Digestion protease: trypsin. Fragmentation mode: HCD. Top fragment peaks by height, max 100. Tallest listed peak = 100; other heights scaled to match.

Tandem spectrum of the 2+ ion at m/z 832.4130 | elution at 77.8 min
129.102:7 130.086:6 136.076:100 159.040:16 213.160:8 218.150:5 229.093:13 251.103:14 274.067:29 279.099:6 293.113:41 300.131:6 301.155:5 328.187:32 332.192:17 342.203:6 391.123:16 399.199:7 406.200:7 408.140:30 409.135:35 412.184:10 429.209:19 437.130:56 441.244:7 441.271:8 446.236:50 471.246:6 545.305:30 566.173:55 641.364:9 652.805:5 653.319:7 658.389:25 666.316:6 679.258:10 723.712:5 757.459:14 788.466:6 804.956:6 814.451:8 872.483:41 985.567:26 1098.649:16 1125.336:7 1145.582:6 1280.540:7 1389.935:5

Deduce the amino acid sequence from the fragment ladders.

Since the precursor at m/z 832.4130 has charge 2+, its neutral mass is 1662.811 Da.

Take water plus a proton (19.018) as the start and read the y series from the C-terminus:
y2 218.150: +199.132 = a gap that could be A + K
y3 332.192: +114.042 = N
y4 446.236: +114.044 = N
y5 545.305: +99.069 = V
y6 658.389: +113.084 = L/I
y7 757.459: +99.070 = V
y8 872.483: +115.024 = D
y9 985.567: +113.084 = L/I
y10 1098.649: +113.082 = L/I
What remains between the final y ion and the whole peptide (MH+)? 565.17 = a gap that this step does not resolve

b ions, from the N-terminus, starting at a proton (1.007):
b1 159.040: +158.033 = D with the terminal +43.01
b2 274.067: +115.027 = D
b3 437.130: +163.063 = Y
b4 566.173: +129.043 = E
b5 679.258: +113.085 = L/I

Sequence with mass gaps: [+43.0058]-DDYELLDVLVNN{199.132}. L = Leu or Ile.

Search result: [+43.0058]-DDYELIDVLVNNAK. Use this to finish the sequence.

199.132 Da is AK, whose residues add up to 199.132.
Its calculated mass is 1662.810 Da, and the precursor gives 1662.811.

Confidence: very strong, 99%
Fragment annotation:
  218.150 y2
  332.192 y3
  446.236 y4
  545.305 y5
  658.389 y6
  757.459 y7
  872.483 y8
  985.567 y9
  1098.649 y10
  159.040 b1
  274.067 b2
  437.130 b3
  566.173 b4
  679.258 b5
  129.102 y1-H2O
  130.086 y1-NH3
  429.209 y4-NH3
  641.364 y6-NH3
  409.135 a3
  213.160 int VL
  229.093 int NN
  251.103 int DY-CO
  279.099 int DY
  293.113 int YE
  300.131 int NNA
  328.187 int IDV
  342.203 int LID
  399.199 int VNNA
  406.200 int YEL
  408.140 int DYE
  441.244 int LVNN
  441.271 int LIDV
  471.246 int ELID
  136.076 immonium Y